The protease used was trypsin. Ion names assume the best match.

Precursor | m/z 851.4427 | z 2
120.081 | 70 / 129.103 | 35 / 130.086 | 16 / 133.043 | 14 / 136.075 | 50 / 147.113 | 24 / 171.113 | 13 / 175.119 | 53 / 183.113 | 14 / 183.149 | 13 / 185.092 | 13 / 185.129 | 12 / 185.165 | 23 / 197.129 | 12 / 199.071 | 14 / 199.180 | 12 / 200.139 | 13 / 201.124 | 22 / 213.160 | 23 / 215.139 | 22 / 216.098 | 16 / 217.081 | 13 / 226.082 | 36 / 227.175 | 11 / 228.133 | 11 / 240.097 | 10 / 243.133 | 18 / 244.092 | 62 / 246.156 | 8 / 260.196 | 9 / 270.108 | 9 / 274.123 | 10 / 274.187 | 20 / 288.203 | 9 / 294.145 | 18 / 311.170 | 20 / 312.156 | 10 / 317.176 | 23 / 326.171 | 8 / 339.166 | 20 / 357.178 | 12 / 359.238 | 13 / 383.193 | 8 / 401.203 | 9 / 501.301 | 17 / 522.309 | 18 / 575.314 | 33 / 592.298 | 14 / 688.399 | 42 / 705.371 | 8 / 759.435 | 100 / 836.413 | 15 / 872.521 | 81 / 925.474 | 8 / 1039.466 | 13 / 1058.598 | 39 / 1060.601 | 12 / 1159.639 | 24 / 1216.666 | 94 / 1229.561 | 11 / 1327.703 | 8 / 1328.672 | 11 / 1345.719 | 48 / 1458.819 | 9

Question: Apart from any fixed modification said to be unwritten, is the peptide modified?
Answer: None.

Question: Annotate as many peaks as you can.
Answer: y(1) +R = 175.119, y(2) +A = 246.156, y(3) +I = 359.238, y(5) +SE = 575.314, y(6) +L = 688.399, y(7) +A = 759.435, y(8) +I = 872.521, y(9) +W = 1058.598, y(10) +T = 1159.639, y(11) +G = 1216.666, y(12) +E = 1345.719, b(2) +EN = 244.092, b(3) +L = 357.178, y(12)-H2O = 1327.703, y(12)-NH3 = 1328.672, b(2)-H2O = 226.082, b(3)-H2O = 339.166, a(2) = 216.098, internal-LS-H2O = 183.113, internal-IA = 185.129, internal-SE-H2O = 199.071, internal-NL-CO = 200.139, internal-LS = 201.124, internal-LE-CO = 215.139, internal-SE = 217.081, internal-NL = 228.133, internal-LE = 243.133, internal-LEGT = 401.203

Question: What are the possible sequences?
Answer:
1. ENLEGTWIALSEIAR | 99%

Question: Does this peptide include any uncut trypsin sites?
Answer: No missed cleavages.

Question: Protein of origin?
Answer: Protein SEC13 homolog (A0A5K4F2P8), residues 342 to 356 (shared; other genes: 1).

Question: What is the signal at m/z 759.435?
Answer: Ion: y(7). m/z: 759.435. Corresponds to the last 7 residues (ALSEIAR), charge 1+.

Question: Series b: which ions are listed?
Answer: b2 and b3.